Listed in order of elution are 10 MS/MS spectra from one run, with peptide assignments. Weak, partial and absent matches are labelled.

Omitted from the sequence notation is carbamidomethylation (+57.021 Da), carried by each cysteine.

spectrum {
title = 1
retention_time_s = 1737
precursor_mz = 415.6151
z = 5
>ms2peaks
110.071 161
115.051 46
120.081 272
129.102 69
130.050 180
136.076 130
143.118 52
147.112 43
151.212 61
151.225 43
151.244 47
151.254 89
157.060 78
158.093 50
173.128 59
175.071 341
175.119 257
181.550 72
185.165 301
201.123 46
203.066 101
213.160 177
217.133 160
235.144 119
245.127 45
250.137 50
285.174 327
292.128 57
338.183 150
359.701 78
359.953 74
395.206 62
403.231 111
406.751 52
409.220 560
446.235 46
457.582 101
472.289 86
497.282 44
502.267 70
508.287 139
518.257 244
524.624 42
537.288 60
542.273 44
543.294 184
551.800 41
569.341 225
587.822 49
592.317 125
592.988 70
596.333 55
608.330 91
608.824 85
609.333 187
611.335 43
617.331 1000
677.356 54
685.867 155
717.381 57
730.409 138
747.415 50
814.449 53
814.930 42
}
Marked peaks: y1 = 175.119 | y2 = 338.183 | y3 = 409.220 | y4 = 508.287 | y5 = 609.333 | y11^2 = 685.867 | y11^3 = 457.582 | y14^3 = 543.294 | y15^3 = 592.317 | b2 = 203.066 | y1-NH3 = 158.093 | y10-H2O^2 = 608.330 | y10-NH3^2 = 608.824 | y11-NH3^2 = 677.356 | a2 = 175.071 | int(SI-CO) = 173.128 | int(SI) = 201.123 | int(PF-CO) = 217.133 | int(PF) = 245.127 | int(FGS) = 292.128 | int(GSIH) = 395.206 | int(PRDK) = 497.282 | int(PFGSI) = 502.267 | imm. H = 110.071 | imm. F = 120.081 | imm. Y = 136.076
Candidates, best first:
  DSPFGSIHPRDKQTVAYR [99%]
Elemental formula: C91H140N28O28

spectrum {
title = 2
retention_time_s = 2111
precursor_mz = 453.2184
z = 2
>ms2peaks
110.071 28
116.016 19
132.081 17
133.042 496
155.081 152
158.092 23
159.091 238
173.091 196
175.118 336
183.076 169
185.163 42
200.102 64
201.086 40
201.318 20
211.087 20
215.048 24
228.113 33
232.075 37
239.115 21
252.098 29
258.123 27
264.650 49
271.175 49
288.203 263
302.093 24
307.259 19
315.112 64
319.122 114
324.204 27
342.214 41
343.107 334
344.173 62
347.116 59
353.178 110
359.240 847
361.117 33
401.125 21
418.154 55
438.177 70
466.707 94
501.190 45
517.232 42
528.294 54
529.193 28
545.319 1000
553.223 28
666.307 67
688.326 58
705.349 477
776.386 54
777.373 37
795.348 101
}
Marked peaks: y1 = 175.118 | y2 = 288.203 | y3 = 359.240 | y4 = 545.319 | y5 = 705.349 | y5^2 = 353.178 | y6 = 776.386 | b2 = 201.086 | b3 = 361.117 | y1-NH3 = 158.092 | y2-NH3 = 271.175 | y3-NH3 = 342.214 | y4-NH3 = 528.294 | y4-NH3^2 = 264.650 | y5-NH3 = 688.326 | b2-H2O = 183.076 | b3-H2O = 343.107 | a2 = 173.091 | int(AC) = 232.075 | int(WA) = 258.123 | int(CW-CO) = 319.122 | int(CW) = 347.116 | int(ACW) = 418.154 | imm. C(cam) = 133.042 | imm. W = 159.091
Candidates, best first:
  EACWALR [99%]
Elemental formula: C39H60N12O11S

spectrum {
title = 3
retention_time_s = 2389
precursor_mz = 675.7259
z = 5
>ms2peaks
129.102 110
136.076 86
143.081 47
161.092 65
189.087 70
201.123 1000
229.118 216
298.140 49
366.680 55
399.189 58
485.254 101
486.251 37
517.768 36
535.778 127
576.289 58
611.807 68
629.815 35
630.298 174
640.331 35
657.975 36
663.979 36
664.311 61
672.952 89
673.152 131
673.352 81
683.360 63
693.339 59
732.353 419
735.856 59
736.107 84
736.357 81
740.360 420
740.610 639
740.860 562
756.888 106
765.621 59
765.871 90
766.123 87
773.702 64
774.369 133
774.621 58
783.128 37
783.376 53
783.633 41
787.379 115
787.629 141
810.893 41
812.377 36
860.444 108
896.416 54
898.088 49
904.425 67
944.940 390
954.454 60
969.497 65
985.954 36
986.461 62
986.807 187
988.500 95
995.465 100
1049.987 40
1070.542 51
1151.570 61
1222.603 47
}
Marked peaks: y6 = 732.353 | y6^2 = 366.680 | y7 = 860.444 | y8 = 988.500 | y9 = 1151.570 | y9^2 = 576.289 | y10 = 1222.603 | y10^2 = 611.807 | y15^2 = 896.416 | y16^2 = 944.940 | y16^3 = 630.298 | y21^3 = 773.702 | y26^3 = 954.454 | y27^3 = 986.807 | b2 = 229.118 | b14^2 = 693.339 | b20^2 = 995.465 | b20^3 = 663.979 | y8-NH3^2 = 486.251 | b3-H2O = 298.140 | b4-H2O = 399.189 | b20-H2O^2 = 986.461 | a2 = 201.123 | int(ST-CO) = 161.092 | int(ST) = 189.087 | int(PGLEKD) = 640.331 | imm. Y = 136.076 | b20^3 isotope = 664.311
Candidates, best first:
  DLSTPGLEKDSGGKTPGDFSYAYQKPEETTR [90%]
Elemental formula: C146H224N38O54

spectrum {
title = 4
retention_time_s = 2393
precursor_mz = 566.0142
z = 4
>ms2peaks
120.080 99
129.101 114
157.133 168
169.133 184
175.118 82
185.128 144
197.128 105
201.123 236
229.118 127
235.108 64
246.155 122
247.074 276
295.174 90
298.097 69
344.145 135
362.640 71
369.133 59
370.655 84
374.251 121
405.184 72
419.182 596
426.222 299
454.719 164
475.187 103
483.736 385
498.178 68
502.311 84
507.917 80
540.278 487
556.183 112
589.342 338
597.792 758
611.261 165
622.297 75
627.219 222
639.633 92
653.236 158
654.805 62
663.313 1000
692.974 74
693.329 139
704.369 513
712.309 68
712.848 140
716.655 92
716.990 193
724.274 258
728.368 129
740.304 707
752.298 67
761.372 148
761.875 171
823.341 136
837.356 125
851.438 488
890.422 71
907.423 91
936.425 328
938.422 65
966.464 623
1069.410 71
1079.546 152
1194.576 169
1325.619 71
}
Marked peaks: y1 = 175.118 | y2 = 246.155 | y3 = 374.251 | y4 = 502.311 | y5 = 589.342 | y5^2 = 295.174 | y6 = 704.369 | y7 = 851.438 | y7^2 = 426.222 | y8 = 966.464 | y8^2 = 483.736 | y9 = 1079.546 | y9^2 = 540.278 | y10 = 1194.576 | y10^2 = 597.792 | y11 = 1325.619 | y11^2 = 663.313 | y12^2 = 712.848 | y13^2 = 761.372 | y13^3 = 507.917 | y15^2 = 890.422 | y16^3 = 639.633 | y17^3 = 692.974 | y18^3 = 716.655 | b2 = 185.128 | b5 = 611.261 | b6 = 740.304 | b6^2 = 370.655 | b7 = 837.356 | b7^2 = 419.182 | b8 = 936.425 | y11-NH3^2 = 654.805 | a2 = 157.133 | a6 = 712.309 | int(PV-CO) = 169.133 | int(PV) = 197.128 | int(DL-CO) = 201.123 | int(DL) = 229.118 | int(MD) = 247.074 | int(CH) = 298.097 | int(DLD) = 344.145 | int(ACH) = 369.133 | int(MDLD) = 475.187 | int(ACHE) = 498.178 | int(CHEE) = 556.183 | imm. F = 120.080 | y18^3 isotope = 716.990 | y13^2 isotope = 761.875
Candidates, best first:
  IACHEEPVMDLDFDSQKAR [99%]
Elemental formula: C95H149N27O33S2

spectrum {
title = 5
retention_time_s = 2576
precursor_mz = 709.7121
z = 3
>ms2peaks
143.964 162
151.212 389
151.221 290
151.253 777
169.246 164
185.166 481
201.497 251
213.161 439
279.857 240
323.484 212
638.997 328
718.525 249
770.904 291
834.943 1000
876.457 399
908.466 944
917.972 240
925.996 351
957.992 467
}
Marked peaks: y15^2 = 834.943 | y16^2 = 908.466 | y17^2 = 957.992 | y17^3 = 638.997 | b2 = 213.161 | b14^2 = 770.904 | y16-CH4SO^2 = 876.457 | y17-CH4SO^2 = 925.996 | a2 = 185.166
Candidates, best first:
  VLVM[Oxidation]GATNRPQELDEAVLR [60%]

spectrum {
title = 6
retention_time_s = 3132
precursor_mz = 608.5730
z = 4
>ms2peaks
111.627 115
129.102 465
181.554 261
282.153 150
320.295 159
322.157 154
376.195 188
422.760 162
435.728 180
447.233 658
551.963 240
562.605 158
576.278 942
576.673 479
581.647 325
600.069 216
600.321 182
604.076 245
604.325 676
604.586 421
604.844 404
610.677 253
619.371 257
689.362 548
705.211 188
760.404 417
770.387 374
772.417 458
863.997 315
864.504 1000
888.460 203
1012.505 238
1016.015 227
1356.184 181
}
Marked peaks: y3 = 376.195 | y4 = 447.233 | y5 = 576.278 | y6 = 689.362 | y7 = 760.404 | y8 = 888.460 | b6 = 770.387 | b8 = 1012.505 | b12^2 = 772.417 | b14^3 = 581.647 | y8-H2O^2 = 435.728 | precursor-H2O^4 = 604.076 | precursor-NH3^4 = 604.325
Candidates, best first:
  ENLRQEIEKFQKQALEASNR [90%]
Elemental formula: C103H171N33O35

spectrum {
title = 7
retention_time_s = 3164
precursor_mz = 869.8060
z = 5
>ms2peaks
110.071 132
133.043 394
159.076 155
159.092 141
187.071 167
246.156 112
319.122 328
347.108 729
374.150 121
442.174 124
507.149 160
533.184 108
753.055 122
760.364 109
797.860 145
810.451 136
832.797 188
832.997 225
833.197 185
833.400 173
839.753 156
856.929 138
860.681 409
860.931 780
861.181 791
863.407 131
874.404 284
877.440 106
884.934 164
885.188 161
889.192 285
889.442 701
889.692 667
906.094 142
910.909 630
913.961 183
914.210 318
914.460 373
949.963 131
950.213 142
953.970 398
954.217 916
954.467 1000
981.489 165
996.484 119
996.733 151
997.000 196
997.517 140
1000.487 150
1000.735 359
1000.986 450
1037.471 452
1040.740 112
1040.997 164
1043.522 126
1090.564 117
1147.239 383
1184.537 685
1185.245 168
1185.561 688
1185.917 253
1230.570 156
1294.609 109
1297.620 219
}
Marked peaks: y2 = 246.156 | y6 = 760.364 | y7 = 874.404 | y8 = 1037.471 | y9 = 1184.537 | y10 = 1297.620 | y12^2 = 797.860 | y14^2 = 910.909 | y20^2 = 1230.570 | y22^2 = 1294.609 | y22^3 = 863.407 | y23^3 = 906.094 | y25^3 = 981.489 | y30^3 = 1147.239 | y31^3 = 1185.245 | b2 = 187.071 | b3 = 347.108 | b4 = 533.184 | a2 = 159.076 | int(CVN) = 374.150 | int(CWC) = 507.149 | imm. H = 110.071 | imm. C(cam) = 133.043 | imm. W = 159.092
Candidates, best first:
  GECWCVNPNTGKLIQGAPTIRGDPECHLFYNEQQEAR [90%]
Elemental formula: C185H282N56O60S3

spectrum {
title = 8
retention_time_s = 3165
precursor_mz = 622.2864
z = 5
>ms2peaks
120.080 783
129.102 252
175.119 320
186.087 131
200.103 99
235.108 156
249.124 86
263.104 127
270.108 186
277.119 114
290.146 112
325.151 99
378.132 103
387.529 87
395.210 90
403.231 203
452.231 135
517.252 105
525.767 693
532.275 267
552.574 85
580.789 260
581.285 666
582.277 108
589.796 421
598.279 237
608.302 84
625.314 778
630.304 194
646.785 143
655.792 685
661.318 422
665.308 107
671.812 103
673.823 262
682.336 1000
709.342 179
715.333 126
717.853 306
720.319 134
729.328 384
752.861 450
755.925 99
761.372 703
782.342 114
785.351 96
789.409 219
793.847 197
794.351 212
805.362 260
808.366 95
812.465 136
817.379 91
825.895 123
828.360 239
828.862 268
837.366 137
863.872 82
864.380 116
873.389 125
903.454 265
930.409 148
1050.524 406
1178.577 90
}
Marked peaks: y1 = 175.119 | y2 = 290.146 | y3 = 403.231 | y4 = 532.275 | y5 = 661.318 | y6 = 789.409 | y6^2 = 395.210 | y7 = 903.454 | y7^2 = 452.231 | y8 = 1050.524 | y8^2 = 525.767 | y9 = 1178.577 | y9^2 = 589.796 | y10^2 = 625.314 | y11^2 = 682.336 | y12^2 = 717.853 | y13^2 = 761.372 | y14^2 = 825.895 | b3 = 270.108 | b7 = 805.362 | b10^2 = 598.279 | b11^2 = 655.792 | b12^2 = 729.328 | b13^2 = 793.847 | b14^2 = 837.366 | y8-NH3^2 = 517.252 | y9-H2O^2 = 580.789 | y9-NH3^2 = 581.285 | y11-NH3^2 = 673.823 | y12-NH3^2 = 709.342 | y13-NH3^2 = 752.861 | y14-NH3^2 = 817.379 | b11-H2O^2 = 646.785 | b12-H2O^2 = 720.319 | b14-H2O^2 = 828.360 | b15-H2O^2 = 863.872 | int(AN) = 186.087 | int(AQ) = 200.103 | int(DF-CO) = 235.108 | int(FE-CO) = 249.124 | int(DF) = 263.104 | int(FE) = 277.119 | int(DFD) = 378.132 | imm. F = 120.080 | b13^2 isotope = 794.351 | b14-H2O^2 isotope = 828.862 | b15-H2O^2 isotope = 864.380
Candidates, best first:
  DGPMKFEKDFDFESANAQFNKEEIDR [99%]
Elemental formula: C136H199N35O47S

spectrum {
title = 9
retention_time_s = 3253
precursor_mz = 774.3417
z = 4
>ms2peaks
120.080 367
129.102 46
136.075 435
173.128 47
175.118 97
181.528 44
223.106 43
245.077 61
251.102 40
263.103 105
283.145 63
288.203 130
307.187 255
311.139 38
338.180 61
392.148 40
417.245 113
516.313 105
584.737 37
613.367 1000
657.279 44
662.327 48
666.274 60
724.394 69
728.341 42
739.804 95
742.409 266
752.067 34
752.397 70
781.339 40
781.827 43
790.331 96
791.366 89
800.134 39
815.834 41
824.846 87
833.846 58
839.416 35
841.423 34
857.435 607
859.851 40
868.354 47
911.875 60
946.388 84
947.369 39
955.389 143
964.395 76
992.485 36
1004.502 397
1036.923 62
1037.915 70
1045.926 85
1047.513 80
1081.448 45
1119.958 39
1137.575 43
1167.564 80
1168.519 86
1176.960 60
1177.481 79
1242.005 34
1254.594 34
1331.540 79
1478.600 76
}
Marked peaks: y1 = 175.118 | y2 = 288.203 | y3 = 417.245 | y4 = 516.313 | y5 = 613.367 | y5^2 = 307.187 | y6 = 742.409 | y7 = 857.435 | y8 = 1004.502 | y9 = 1167.564 | y10 = 1254.594 | b2^2 = 129.102 | b9 = 1081.448 | b10^2 = 584.737 | b11 = 1331.540 | b11^2 = 666.274 | b12 = 1478.600 | b12^2 = 739.804 | b13^2 = 790.331 | b14^2 = 833.846 | b17^2 = 964.395 | b18^2 = 1045.926 | b20^2 = 1176.960 | y6-H2O = 724.394 | y7-H2O = 839.416 | b14-H2O^2 = 824.846 | b15-H2O^2 = 868.354 | b16-H2O^2 = 911.875 | b17-H2O^2 = 955.389 | b18-H2O^2 = 1036.923 | int(SY-CO) = 223.106 | int(DE) = 245.077 | int(SY) = 251.102 | int(FD) = 263.103 | int(YF-CO) = 283.145 | int(YF) = 311.139 | imm. F = 120.080 | imm. Y = 136.075
Candidates, best first:
  KKYNDDSDDSYFTSSSSYFDEPVELR [99%]
Elemental formula: C135H192N32O52

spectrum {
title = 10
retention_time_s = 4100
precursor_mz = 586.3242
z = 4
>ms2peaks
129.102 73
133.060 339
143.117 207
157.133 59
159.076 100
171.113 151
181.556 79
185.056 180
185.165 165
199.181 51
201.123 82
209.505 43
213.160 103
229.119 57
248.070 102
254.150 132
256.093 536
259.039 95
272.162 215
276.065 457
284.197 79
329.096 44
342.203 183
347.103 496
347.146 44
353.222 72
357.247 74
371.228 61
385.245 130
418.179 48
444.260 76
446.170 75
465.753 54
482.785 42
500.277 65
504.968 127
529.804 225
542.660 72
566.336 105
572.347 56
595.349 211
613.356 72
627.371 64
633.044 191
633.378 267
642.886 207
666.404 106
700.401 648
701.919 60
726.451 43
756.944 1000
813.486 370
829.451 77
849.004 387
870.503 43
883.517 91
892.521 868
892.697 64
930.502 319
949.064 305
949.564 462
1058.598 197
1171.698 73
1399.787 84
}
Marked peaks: y4 = 444.260 | y5 = 572.347 | y7 = 829.451 | y8 = 930.502 | y8^2 = 465.753 | y9 = 1058.598 | y9^2 = 529.804 | y11^2 = 642.886 | y12 = 1399.787 | y12^2 = 700.401 | y13^2 = 756.944 | y13^3 = 504.968 | y14^2 = 813.486 | y14^3 = 542.660 | y15^2 = 849.004 | y15^3 = 566.336 | y16^2 = 892.521 | y16^3 = 595.349 | y17^2 = 949.064 | y17^3 = 633.044 | b2 = 276.065 | b3 = 347.103 | b4 = 446.170 | y16-H2O^2 = 883.517 | b3-H2O = 329.096 | a2 = 248.070 | a4 = 418.179 | int(AV-CO) = 143.117 | int(SA) = 159.076 | int(AV) = 171.113 | int(VL-CO) = 185.165 | int(LS) = 201.123 | int(VL) = 213.160 | int(ID) = 229.119 | int(LSA-H2O) = 254.150 | int(LSA) = 272.162 | int(AVL) = 284.197 | int(IID) = 342.203 | int(AVLS) = 371.228 | int(LSAI) = 385.245 | y17^3 isotope = 633.378 | y17^2 isotope = 949.564
Candidates, best first:
  DCAVLSAIIDLIKTQEKATPR [99%]
Elemental formula: C101H176N28O33S

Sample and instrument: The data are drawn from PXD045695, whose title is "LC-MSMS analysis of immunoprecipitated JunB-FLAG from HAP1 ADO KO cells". Sample source (organism): Homo sapiens. The sample: strain: HAP1; material: cells; genotype: ADO knockout, transfected with JUNB-FLAG plasmid; health: chronic myelogenous leukemia derived cell line; treatment: non-targeting control siRNA; dose: 25 nM siRNA; medium: IMDM; extract: JUNB-FLAG immunoprecipitation (Flag-Trap), Arg-C digest. How were the spectra acquired? On Orbitrap Eclipse, using HCD.